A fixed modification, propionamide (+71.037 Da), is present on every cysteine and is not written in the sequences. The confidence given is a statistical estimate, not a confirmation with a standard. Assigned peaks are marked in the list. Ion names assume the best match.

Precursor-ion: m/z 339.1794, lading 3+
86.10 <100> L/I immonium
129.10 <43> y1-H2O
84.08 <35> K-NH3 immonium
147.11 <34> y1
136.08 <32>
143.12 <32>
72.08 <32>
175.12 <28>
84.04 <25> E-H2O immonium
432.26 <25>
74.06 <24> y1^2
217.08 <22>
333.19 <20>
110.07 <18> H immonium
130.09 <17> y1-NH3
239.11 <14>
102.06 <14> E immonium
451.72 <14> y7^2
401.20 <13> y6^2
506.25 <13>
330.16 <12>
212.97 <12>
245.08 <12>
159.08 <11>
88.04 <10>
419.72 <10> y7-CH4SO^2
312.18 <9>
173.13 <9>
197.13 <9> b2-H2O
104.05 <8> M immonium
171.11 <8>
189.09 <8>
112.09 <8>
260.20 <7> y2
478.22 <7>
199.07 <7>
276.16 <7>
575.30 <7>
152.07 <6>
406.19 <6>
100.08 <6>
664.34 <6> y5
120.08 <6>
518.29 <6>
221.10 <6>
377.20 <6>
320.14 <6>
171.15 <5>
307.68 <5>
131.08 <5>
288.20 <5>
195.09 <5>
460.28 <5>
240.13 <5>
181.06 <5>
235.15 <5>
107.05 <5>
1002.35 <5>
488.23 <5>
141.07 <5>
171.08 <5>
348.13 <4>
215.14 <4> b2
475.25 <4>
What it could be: {"ITHQEM(+15.99)IK": "98%"}
Modifications: oxidation on M6
Calculated mass: 1014.5168 Da
Share of listed intensity explained: 45%
Protein match: Methylthioribulose-1-phosphate dehydratase (APIP, Q0VCJ2)
Protein positions: 135-142
Species: Bos taurus
Residues whose order the peaks leave open: Q4-M6

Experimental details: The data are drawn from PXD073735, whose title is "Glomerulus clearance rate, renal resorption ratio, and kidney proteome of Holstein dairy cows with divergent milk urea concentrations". The sample under study is from Bos taurus. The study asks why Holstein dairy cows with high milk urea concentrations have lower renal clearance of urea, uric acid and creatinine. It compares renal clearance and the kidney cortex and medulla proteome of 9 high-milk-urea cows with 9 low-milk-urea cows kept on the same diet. Experimental condition: strain: German Holstein; material: kidney cortex and medulla; medium: total mixed ration, 15% crude protein. Enzyme: trypsin. MS instrument: Q Exactive HF.